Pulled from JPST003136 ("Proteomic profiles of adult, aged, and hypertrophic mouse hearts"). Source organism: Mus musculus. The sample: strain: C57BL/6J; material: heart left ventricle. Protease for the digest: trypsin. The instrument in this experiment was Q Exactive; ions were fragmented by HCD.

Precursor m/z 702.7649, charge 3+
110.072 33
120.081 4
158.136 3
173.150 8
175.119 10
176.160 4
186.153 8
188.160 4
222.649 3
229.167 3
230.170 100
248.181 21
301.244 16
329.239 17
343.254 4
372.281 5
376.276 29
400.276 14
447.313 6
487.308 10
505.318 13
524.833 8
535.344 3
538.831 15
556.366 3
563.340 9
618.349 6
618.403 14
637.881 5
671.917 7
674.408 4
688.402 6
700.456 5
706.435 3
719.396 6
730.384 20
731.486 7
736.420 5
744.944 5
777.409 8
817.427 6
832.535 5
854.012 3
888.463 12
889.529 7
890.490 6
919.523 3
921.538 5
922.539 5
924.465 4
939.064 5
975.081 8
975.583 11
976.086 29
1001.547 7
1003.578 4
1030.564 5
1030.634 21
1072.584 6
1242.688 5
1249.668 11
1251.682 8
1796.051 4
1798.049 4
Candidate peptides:
1. [+229.1629]-VASMTK[+229.1629]PTTIIEK[+229.1629] (confidence 99%)
Modifications: a TMT 6/10/11-plex tag on the N-terminus, a TMT 6/10/11-plex tag on K6 and a TMT 6/10/11-plex tag on K13; Chemical formula: C86[13C]12H171N18[15N]3O26S; Calculated mass: 2105.2738 Da; Mass error: -0.5 ppm; Share of listed intensity explained: 48%; From protein: Fatty acid-binding protein, heart (Fabp3, P11404); Taxon: Mus musculus; Precursor neutral mass: 2105.273 Da; Order not shown by the fragments: P7-T8
Peak labels:
110.072 33 unknown
120.081 4 unknown
158.136 3 unknown
173.150 8 unknown
175.119 10 unknown
176.160 4 unknown
186.153 8 unknown
188.160 4 unknown
222.649 3 unknown
229.167 3 unknown
230.170 100 cleaved tag
248.181 21 unknown
301.244 16 a_1
329.239 17 b_1
343.254 4 unknown
372.281 5 a_2
376.276 29 y_1
400.276 14 b_2
447.313 6 unknown
487.308 10 b_3
505.318 13 y_2
524.833 8 unknown
535.344 3 unknown
538.831 15 b_6(2+)
556.366 3 TK[+229.1629]P internal
563.340 9 unknown
618.349 6 b_4
618.403 14 y_3
637.881 5 b_8(2+)
671.917 7 unknown
674.408 4 unknown
688.402 6 b_9(2+)
700.456 5 unknown
706.435 3 unknown
719.396 6 b_5
730.384 20 unknown
731.486 7 y_4
736.420 5 unknown
744.944 5 b_10(2+)
777.409 8 unknown
817.427 6 unknown
832.535 5 y_5
854.012 3 y_11(2+)
888.463 12 unknown
889.529 7 y_12(2+)
890.490 6 unknown
919.523 3 unknown
921.538 5 unknown
922.539 5 unknown
924.465 4 unknown
939.064 5 unknown
975.081 8 unknown
975.583 11 unknown
976.086 29 unknown
1001.547 7 unknown
1003.578 4 unknown
1030.564 5 unknown
1030.634 21 y_7
1072.584 6 unknown
1242.688 5 unknown
1249.668 11 unknown
1251.682 8 unknown
1796.051 4 unknown
1798.049 4 unknown